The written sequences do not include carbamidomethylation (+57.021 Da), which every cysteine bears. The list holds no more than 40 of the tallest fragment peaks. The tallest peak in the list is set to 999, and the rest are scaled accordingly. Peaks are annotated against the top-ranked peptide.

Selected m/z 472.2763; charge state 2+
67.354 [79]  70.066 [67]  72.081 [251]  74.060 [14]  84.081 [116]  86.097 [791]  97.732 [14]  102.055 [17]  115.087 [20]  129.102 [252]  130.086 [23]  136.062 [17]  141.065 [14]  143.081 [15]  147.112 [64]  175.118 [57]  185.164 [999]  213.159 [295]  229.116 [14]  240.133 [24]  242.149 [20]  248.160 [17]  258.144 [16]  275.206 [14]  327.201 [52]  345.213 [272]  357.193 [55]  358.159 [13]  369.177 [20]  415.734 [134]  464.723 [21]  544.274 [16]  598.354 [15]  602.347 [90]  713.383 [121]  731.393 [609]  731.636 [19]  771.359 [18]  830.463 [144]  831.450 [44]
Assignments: immonium P at 70.07 | immonium V at 72.08 | immonium T at 74.06 | immonium K-NH3 at 84.08 | immonium L/I at 86.10 | immonium E at 102.06 | y1-H2O at 129.10 | y1-NH3 at 130.09 | y1 at 147.11 | a2 at 185.16 | b2 at 213.16 | internal VE at 229.12 | internal EK-H2O at 240.13 | y2 at 248.16 | internal EK at 258.14 | y3-H2O at 327.20 | y3 at 345.21 | y6-H2O 2+ at 357.19 | internal VEE at 358.16 | y7 2+ at 415.73 | y5 at 602.35 | y6-H2O at 713.38 | y6 at 731.39 | y7 at 830.46
What it could be:
- LVEEKPTK: 0.99
Molecular formula: C42H74N10O14; Calculated monoisotopic mass: 942.5386 Da; Mass error: -0.6 ppm; Protein: Tripeptidyl-peptidase 2 (TPP2, P29144); Observed mass: 942.538 Da

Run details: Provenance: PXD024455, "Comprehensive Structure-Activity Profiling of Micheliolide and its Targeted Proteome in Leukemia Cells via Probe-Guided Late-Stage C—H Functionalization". The biological source of the sample is Homo sapiens. The sample: strain: M9-ENL1; material: cell lysate; extract: neutravidin pull-down with biotinylated micheliolide probe. Digestion protease: trypsin. Tandem mass spectra were obtained on Q Exactive Plus by means of HCD fragmentation.